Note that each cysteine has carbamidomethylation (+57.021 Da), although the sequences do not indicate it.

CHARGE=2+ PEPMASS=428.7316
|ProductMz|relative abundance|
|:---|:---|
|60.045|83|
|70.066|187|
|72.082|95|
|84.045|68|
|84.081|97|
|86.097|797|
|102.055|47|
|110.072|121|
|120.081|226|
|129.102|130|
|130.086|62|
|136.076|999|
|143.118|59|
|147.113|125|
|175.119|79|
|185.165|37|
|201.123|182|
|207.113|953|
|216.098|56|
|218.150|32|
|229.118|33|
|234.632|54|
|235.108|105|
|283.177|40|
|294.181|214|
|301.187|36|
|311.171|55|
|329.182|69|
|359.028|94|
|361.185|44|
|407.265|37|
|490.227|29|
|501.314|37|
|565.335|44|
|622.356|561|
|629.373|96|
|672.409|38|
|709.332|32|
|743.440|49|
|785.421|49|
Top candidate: AYGGTIFK (99%)
Mods: none
Calculated mass: 855.4491 Da
Precursor error: -0.5 ppm
Backbone bonds with an ion: 6 of 7
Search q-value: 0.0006
Observed mass: 855.449 Da
Order not shown by the fragments: G4-T5
Peaks accounted for: 84.081: imm. K-NH3 | 86.097: imm. L/I | 120.081: imm. F | 129.102: y1-H2O | 130.086: y1-NH3 | 136.076: imm. Y | 147.113: y1 | 207.113: a2 | 216.098: int GGT | 235.108: b2 | 294.181: y2 | 329.182: int GGTI | 407.265: y3 | 565.335: y5 | 622.356: y6 | 785.421: y7

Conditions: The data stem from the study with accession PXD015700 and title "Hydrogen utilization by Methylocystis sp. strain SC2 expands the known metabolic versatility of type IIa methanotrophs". Sample organism: Methylocystis hydrogenophila. The sample: strain: SC2; material: cells. The peptides come from proteins digested with trypsin. Instrument for these spectra: Q Exactive.